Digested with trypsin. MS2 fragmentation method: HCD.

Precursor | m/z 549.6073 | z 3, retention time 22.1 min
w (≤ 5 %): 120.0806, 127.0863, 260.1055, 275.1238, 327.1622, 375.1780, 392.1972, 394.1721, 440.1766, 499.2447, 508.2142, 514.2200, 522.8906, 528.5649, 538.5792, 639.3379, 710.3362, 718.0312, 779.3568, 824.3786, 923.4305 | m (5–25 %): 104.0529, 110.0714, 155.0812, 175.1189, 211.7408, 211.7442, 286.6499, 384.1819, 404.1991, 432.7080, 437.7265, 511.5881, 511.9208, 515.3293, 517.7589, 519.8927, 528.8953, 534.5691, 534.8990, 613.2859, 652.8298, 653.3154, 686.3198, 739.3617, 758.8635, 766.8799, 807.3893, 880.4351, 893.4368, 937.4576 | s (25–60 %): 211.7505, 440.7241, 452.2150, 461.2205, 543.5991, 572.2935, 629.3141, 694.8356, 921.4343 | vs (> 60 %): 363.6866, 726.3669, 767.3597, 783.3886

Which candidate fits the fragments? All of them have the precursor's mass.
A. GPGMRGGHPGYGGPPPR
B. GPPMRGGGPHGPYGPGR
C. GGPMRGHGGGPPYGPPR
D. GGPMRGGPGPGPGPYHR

The answer is D, GGPMRGGPGPGPGPYHR. Compare the matched b and y ions: 6 for A, 8 for B, 4 for C and 22 for D.

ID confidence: fairly confident
Fragment ions: 104.0529 [imm M], 110.0714 [imm H], 127.0863 [int. GP-CO], 155.0812 [int. GP], 175.1189 [y1+], 286.6499 [y4++], 363.6866 [y6++], 375.1780 [b9-H2O++], 384.1819 [b9++], 392.1972 [y7++], 432.7080 [b10++], 440.7241 [y8++], 452.2150 [b11-H2O++], 461.2205 [b11++], 499.2447 [b5+], 511.5881 [y15+++], 511.9208 [y15+++ M+1], 517.7589 [y10++], 543.5991 [parent-H2O+++], 572.2935 [y4+], 613.2859 [b7+], 629.3141 [y5+], 652.8298 [y13++], 710.3362 [b8+], 726.3669 [y6+], 739.3617 [a9+], 766.8799 [y15++], 767.3597 [b9+], 783.3886 [y7+], 880.4351 [y8+], 893.4368 [a11+], 921.4343 [b11+], 937.4576 [y9+]